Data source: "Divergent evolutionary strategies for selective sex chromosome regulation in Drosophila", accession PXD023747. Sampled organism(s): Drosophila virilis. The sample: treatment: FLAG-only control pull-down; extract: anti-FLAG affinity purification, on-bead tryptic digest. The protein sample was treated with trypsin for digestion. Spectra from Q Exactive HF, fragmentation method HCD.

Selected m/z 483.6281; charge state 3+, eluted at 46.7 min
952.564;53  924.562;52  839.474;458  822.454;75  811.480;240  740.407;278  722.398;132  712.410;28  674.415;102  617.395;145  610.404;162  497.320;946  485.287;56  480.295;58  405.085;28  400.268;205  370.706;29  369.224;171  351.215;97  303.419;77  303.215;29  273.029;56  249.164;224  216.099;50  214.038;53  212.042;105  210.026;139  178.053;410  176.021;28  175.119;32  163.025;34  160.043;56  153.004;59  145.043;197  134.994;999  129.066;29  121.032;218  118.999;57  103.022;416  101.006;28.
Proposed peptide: TNLRPASVLPPRK 0.99
Modified residues: none
Calculated monoisotopic mass: 1447.8623 Da
Mass error: +0.1 ppm
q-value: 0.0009
From protein: DNA helicase (Dvir\GJ10883, B4M466)
Taxon: Drosophila virilis
Order not fixed by the main ion series: L3-R4, P5-S7, R12-K13
Identified fragments: y_2 at 303.215, y_3 at 400.268, y_4 at 497.320, y_4^2 at 249.164, y_5 at 610.404, y_11^2 at 617.395, y_12^2 at 674.415, b_2 at 216.099, b_4 at 485.287, b_7 at 740.407, b_7^2 at 370.706, b_8 at 839.474, b_9 at 952.564, y_4-17 at 480.295, b_7-18 at 722.398, b_8-17 at 822.454, a_7 at 712.410, a_8 at 811.480, a_9 at 924.562, int PPR at 351.215